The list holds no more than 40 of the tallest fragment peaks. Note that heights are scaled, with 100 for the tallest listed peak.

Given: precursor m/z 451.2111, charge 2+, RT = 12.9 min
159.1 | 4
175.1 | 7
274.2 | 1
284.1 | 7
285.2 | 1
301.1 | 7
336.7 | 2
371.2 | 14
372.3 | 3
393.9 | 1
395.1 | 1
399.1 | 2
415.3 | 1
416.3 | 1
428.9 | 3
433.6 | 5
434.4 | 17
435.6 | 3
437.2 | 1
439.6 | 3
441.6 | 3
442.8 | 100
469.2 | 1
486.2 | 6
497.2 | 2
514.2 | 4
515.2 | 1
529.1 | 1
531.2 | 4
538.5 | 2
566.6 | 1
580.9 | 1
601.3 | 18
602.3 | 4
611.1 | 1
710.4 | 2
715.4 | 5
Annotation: y1 175.1, y2 274.2, y3 371.2, y4 486.2, y5 601.3, y6 715.4, b2 301.1, b4 531.2, b2-17 284.1, b3-17 399.1, b4-17 514.2, y3 isotope 372.3, b4-17 isotope 515.2, y5 isotope 602.3
Shortlist:
1. WNDDPVR [0.99]
Chemical formula: C39H56N12O13
Calculated monoisotopic mass: 900.4090 Da
Cleavages seen: 6 of 6
Taxon: Trypanosoma brucei

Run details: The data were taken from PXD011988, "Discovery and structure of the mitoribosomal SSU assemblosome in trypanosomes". Sample from Trypanosoma brucei brucei TREU927. Conditions of this sample: strain: TREU927; material: affinity-purified mitoribosomal small subunit assembly intermediate. Cleaved with trypsin. Instrument used: LTQ Orbitrap Elite. Low-resolution MS/MS; allow 0.5 m/z on fragment masses.